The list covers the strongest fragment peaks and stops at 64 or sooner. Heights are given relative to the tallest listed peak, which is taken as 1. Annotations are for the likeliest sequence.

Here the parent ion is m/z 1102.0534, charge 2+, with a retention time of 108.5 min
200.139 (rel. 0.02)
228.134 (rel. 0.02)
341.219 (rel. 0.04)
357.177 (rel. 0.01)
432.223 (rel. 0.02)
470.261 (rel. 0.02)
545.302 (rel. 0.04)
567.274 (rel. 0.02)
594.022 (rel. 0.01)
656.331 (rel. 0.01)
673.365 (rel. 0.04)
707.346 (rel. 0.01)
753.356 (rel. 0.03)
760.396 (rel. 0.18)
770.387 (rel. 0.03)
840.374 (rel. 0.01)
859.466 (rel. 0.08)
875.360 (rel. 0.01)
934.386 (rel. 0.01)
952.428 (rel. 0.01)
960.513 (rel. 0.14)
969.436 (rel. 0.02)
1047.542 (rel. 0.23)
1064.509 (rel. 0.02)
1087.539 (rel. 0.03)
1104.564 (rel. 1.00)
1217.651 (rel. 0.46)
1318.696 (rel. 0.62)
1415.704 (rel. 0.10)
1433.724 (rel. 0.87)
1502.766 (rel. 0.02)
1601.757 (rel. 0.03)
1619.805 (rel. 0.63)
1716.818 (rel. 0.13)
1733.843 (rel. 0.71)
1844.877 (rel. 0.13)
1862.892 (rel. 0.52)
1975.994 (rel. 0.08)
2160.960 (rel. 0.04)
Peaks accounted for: 200.139 = a2 | 228.134 = b2 | 341.219 = b3 | 357.177 = int. LEN | 432.223 = y3 | 470.261 = b4 | 545.302 = y4 | 567.274 = b5-NH3 | 656.331 = y5-NH3 | 673.365 = y5 | 753.356 = b6-NH3 | 760.396 = y6 | 770.387 = b6 | 859.466 = y7 | 960.513 = y8 | 969.436 = b8-NH3 | 1047.542 = y9 | 1087.539 = y10-NH3 | 1104.564 = y10 | 1217.651 = y11 | 1318.696 = y12 | 1415.704 = y13-H2O | 1433.724 = y13 | 1619.805 = y14 | 1716.818 = y15-NH3 | 1733.843 = y15 | 1844.877 = y16-H2O | 1862.892 = y16 | 1975.994 = y17
Best candidate: NLLENWDTLGSTVSQLQER - secure, 99%
Formula: C94H151N27O34
Monoisotopic mass: 2202.0917 Da
Mass error: +0.3 ppm
Source protein: Apolipoprotein A-I (Apoa1, Q00623)
Position in protein: 68-86
Taxon: Mus musculus
Precursor neutral mass: 2202.092 Da
Peptide ends: one end was not made by the enzyme

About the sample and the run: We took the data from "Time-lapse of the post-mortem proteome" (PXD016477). This sample is of Mus musculus origin. Recorded for this sample: strain: CBB6F1; material: mandible (dentary); genotype: wild type; treatment: post-mortem at 21 °C; time: 24 h post-mortem. Proteins were proteolysed with trypsin. Note that the instrument was Q Exactive.